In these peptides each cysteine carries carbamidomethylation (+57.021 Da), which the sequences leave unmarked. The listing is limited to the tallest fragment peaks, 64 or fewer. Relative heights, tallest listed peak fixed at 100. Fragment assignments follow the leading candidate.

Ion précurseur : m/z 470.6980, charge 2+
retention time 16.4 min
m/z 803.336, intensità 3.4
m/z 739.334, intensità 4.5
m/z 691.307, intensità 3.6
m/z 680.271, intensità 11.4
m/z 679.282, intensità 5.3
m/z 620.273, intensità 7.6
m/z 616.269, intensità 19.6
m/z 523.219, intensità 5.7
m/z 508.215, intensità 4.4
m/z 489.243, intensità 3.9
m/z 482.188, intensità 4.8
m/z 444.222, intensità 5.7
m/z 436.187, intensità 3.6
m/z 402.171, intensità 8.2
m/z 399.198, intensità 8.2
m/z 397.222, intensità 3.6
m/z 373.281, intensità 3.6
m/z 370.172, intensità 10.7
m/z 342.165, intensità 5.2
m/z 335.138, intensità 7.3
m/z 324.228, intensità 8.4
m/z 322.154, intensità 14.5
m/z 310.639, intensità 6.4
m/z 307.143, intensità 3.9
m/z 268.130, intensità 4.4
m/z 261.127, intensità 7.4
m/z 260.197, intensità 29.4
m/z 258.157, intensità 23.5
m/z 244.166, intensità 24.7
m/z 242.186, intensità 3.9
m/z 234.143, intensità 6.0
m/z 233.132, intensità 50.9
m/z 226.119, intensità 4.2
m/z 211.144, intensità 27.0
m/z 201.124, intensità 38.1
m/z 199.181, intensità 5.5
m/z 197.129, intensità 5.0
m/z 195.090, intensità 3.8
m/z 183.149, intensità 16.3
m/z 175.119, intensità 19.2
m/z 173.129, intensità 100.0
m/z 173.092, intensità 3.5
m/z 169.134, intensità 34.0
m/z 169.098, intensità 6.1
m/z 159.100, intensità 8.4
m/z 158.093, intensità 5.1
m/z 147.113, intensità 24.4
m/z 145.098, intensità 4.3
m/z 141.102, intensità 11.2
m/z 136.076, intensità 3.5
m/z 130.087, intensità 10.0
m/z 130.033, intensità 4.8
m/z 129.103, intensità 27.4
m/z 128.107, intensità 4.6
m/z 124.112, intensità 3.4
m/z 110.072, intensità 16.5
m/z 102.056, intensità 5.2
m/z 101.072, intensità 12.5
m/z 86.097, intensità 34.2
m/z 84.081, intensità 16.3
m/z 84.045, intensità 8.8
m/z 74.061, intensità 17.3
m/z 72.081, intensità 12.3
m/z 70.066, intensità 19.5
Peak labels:
  175.119 y1+
  322.154 y2+
  508.215 y4+
  680.271 y6+
  261.127 b2+
  158.093 y1-NH3+
  258.157 y2-CH4SO+
  444.222 y4-CH4SO+
  616.269 y6-CH4SO+
  197.129 b2-CH4SO+
  233.132 a2+
  86.097 L/I immonium
Best match: M[Oxidation]IGDADM[Oxidation]R, 99%
Formula: C35H61N11O15S2
Monoisotopic mass: 939.3790 Da
Mass error: +2.6 ppm
Matched intensity: 24%
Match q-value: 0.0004
Protein match: Spliceosome RNA helicase DDX39B homolog (hel-1, Q18212)
Precursor neutral mass: 939.381 Da
Residues the ladder does not order: M1-I2, G3-D4, A5-D6

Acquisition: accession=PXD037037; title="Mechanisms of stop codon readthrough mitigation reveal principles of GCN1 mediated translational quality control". The study covers Caenorhabditis elegans and Homo sapiens. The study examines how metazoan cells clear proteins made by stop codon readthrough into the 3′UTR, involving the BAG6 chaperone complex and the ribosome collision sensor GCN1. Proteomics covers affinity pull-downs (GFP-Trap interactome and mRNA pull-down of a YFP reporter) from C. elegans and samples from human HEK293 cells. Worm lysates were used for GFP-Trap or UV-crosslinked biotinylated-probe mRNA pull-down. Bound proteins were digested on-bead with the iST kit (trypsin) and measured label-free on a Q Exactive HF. The proteins underwent trypsin digestion. Spectra from Q Exactive HF, fragmentation method HCD.